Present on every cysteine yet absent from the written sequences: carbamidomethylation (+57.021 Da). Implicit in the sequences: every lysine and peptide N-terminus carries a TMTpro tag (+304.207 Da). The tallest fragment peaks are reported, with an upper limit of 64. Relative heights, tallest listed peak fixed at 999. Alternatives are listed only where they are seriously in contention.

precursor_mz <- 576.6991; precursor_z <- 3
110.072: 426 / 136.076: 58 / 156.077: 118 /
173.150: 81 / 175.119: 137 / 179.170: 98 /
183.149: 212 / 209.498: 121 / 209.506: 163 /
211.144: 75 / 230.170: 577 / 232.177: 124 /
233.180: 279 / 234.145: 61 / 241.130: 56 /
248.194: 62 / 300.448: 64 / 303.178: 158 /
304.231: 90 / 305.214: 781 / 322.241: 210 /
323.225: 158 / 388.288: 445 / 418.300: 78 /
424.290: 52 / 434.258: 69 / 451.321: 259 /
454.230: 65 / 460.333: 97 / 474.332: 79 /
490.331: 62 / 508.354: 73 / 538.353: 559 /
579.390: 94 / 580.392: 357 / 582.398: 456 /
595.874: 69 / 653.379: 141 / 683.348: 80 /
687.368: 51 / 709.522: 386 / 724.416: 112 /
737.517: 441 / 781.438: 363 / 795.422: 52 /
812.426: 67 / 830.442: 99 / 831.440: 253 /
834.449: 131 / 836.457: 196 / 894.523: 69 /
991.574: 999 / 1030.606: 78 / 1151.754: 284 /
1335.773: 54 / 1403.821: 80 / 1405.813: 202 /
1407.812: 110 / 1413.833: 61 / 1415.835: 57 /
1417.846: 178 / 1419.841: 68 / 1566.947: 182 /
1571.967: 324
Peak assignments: [(451.32, "y1 +K"), (538.35, "y2 +S"), (653.38, "y3 +D"), (724.42, "y4 +A"), (781.44, "y5 +G"), (894.52, "y6 +I"), (991.57, "y7 +P"), (737.52, "b1 +K"), (474.33, "b3^2 +PI"), (595.87, "b6^2 +GAD"), (709.52, "a1"), (454.23, "internal PIGAD"), (305.21, "whole tag")]
Hits: {"KPIGADSK": "99%"}
Mods: only the fixed ones | Molecular formula: C59[13C]21H137N13[15N]6O21 | Theoretical neutral mass: 1727.0763 Da | Matched intensity: 36% | Bonds covered: 7 of 7 | Protein match: Four and a half LIM domains protein 1 (FHL1, Q13642) | Protein's organism: Homo sapiens | Precursor neutral mass: 1727.075 Da

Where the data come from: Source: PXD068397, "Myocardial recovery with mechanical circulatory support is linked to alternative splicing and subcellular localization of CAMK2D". Source species: Homo sapiens. The proteins were cleaved with trypsin. Instrument = Q Exactive HF-X. Note that fragments of known charge are reported as if singly charged.